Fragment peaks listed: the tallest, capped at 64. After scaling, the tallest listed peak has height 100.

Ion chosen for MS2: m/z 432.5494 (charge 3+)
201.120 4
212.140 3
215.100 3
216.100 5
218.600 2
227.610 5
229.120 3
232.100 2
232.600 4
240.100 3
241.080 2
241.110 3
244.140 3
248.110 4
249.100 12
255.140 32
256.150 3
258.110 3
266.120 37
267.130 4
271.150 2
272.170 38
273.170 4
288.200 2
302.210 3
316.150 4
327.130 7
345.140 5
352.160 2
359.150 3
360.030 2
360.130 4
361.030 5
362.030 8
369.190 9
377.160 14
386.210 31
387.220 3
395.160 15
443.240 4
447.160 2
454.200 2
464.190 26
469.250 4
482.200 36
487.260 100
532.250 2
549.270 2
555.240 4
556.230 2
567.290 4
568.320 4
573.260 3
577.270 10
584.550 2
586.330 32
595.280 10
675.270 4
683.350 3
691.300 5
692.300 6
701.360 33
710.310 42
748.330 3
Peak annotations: 272.17 is y2, 386.21 is y3, 487.26 is y4, 586.33 is y5, 701.36 is y6, 266.12 is b2, 395.16 is b3, 482.20 is b4, 595.28 is b5, 710.31 is b6, 255.14 is y2-NH3, 369.19 is y3-NH3, 469.25 is y4-H2O, 568.32 is y5-H2O, 683.35 is y6-H2O, 248.11 is b2-H2O, 249.10 is b2-NH3, 377.16 is b3-H2O, 464.19 is b4-H2O, 232.60 is b4-H2O(2+), 577.27 is b5-H2O, 692.30 is b6-H2O, 454.20 is a4, 215.10 is internal-DV, 316.15 is internal-SLD, 327.13 is internal-QES-H2O, 345.14 is internal-QES
Rank 1: HQESLDVTNPR - 99%
Elemental formula: C53H86N18O20; Monoisotopic mass: 1294.6266 Da; Error: -0.2 ppm; Share of listed intensity explained: 81%; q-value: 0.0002; Precursor neutral mass: 1294.626 Da; Peptide ends: one end was not made by the enzyme

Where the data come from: The sample derives from Rattus norvegicus. The enzyme used for digestion was trypsin. MS used: Q Exactive HF-X.